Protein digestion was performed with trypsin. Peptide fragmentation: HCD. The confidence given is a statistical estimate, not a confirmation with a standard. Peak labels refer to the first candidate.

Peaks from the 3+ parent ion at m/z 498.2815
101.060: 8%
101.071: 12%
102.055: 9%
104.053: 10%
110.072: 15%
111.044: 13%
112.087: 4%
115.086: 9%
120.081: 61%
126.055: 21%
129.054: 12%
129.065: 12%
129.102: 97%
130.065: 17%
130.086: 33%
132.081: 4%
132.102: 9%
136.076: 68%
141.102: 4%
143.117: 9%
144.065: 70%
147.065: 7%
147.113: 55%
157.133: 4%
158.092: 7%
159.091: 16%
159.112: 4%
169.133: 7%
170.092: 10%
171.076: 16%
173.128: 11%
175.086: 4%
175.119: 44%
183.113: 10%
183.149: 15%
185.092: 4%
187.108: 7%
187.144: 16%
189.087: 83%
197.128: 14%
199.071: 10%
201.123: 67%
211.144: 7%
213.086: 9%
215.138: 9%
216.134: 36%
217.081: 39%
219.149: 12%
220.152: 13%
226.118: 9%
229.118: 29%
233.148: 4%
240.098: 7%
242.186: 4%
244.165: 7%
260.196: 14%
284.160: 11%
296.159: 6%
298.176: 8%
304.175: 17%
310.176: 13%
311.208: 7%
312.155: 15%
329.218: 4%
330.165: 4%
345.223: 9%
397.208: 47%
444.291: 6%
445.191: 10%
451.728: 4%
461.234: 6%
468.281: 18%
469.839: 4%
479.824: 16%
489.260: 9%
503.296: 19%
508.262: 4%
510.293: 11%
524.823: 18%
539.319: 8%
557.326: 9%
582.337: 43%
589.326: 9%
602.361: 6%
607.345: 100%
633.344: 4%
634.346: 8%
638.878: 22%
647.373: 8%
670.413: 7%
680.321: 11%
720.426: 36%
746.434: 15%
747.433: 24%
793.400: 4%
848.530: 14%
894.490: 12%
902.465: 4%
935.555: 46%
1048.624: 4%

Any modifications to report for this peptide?
Nope.

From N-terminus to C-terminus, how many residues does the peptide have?
Length: 13 residues.

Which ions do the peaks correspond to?
y1-18: 129.10
y1-17: 130.09
Imm-Y: 136.08
y1: 147.11
int. IS-28: 173.13
int. IS-18: 183.11
int. LP-28: 183.15
int. TI-28: 187.14
a2: 189.09
int. TI-18: 197.13
b2-18: 199.07
int. IS: 201.12
int. LP: 211.14
int. TI: 215.14
int. SK: 216.13
b2: 217.08
int. ID: 229.12
int. KL: 242.19
int. PIS: 298.18
y5^2: 304.18
y2: 310.18
int. ISK-18: 311.21
b3-18: 312.16
int. ISK: 329.22
b3: 330.17
y3: 397.21
b4: 445.19
y8^2: 468.28
y4: 510.29
y9^2: 524.82
y10^2: 582.34
y5: 607.35
y11^2: 638.88
y6: 720.43
y7: 848.53
y8: 935.56

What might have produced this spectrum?
DTIDISKLPISYK
Confidence: 99%

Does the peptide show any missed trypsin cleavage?
Yes: after K7 (1 in all).

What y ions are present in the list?
y1, y2, y3, y4, y5, y6, y7, y8, y9, y10 and y11.

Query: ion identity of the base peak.
The peak at m/z 607.345 belongs to y5, i.e. the last 5 residues (PISYK), charge 1+.

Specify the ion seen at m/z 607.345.
The peak at m/z 607.345 is y5: the last 5 residues (PISYK), charge 1+.